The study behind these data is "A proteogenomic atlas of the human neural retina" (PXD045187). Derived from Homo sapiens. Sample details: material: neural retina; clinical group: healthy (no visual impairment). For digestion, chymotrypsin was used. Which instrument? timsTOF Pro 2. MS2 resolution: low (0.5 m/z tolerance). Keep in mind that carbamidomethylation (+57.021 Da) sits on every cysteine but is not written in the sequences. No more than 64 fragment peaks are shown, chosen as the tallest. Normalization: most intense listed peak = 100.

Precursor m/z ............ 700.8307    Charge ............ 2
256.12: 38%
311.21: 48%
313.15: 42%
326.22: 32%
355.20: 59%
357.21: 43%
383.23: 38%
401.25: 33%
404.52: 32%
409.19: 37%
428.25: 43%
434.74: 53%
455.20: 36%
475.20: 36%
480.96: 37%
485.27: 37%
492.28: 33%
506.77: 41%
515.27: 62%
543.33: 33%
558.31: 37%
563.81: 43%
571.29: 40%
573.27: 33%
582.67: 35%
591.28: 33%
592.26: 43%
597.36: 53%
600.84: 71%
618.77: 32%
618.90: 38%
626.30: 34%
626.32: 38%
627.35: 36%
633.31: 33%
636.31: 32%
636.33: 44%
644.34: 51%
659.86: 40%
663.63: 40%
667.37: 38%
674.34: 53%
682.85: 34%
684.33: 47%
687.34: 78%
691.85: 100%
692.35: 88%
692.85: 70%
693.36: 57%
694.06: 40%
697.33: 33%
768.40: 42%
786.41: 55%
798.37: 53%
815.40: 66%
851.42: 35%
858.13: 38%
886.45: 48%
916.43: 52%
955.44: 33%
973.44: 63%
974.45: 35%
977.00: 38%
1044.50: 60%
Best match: AGLDASAQTTSHEL
Estimated probability: 99%
Molecular formula: C57H93N17O24
Monoisotopic mass: 1399.6579 Da
Share of listed intensity explained: 24%
Backbone bonds with an ion: 6 of 13
Precursor neutral mass: 1399.647 Da
Stretches of unproven order: A1-D4, S11-L14
Assigned peaks: y4 at 485.27, y6 at 687.34, y7 at 815.40, y8 at 886.45, y9 at 973.44, y10 at 1044.50, b4 at 357.21, b5 at 428.25, b6 at 515.27, b10 at 916.43, p-H2O^2+ at 691.85, y9 M+1 at 974.45